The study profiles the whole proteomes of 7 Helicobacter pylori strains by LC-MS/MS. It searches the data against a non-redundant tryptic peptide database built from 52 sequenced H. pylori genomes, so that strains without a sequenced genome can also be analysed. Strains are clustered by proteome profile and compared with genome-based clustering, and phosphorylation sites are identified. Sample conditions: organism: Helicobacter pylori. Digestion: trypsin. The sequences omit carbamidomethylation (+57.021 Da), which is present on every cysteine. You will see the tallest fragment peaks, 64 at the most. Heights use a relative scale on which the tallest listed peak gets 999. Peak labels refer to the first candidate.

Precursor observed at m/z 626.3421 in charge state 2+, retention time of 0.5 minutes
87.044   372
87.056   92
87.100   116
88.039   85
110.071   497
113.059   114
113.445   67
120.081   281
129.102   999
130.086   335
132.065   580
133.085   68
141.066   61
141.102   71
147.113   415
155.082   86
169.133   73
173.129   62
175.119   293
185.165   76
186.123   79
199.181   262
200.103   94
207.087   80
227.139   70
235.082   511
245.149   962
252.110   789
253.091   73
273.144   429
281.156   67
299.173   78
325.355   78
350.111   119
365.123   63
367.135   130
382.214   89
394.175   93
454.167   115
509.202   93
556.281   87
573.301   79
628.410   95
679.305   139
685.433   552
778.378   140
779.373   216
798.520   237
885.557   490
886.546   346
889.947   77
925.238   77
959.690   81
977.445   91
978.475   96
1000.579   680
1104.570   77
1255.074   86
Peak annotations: 175.119 [y1+] | 628.410 [y6+] | 685.433 [y7+] | 798.520 [y8+] | 885.557 [y9+] | 1000.579 [y10+] | 252.110 [b2+] | 367.135 [b3+] | 454.167 [b4+] | 235.082 [b2-NH3+] | 350.111 [b3-NH3+] | 87.056 [a1+] | 88.039 [D immonium] | 110.071 [H immonium]
Proposed sequence: NHDSIGGVALIR
Confidence in the match: 99%
Calculated monoisotopic mass: 1250.6731 Da | Backbone bonds with an ion: 6 of 11 | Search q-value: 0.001 | Protein match: Chorismate synthase (aroC, P56122) | Observed mass: 1250.670 Da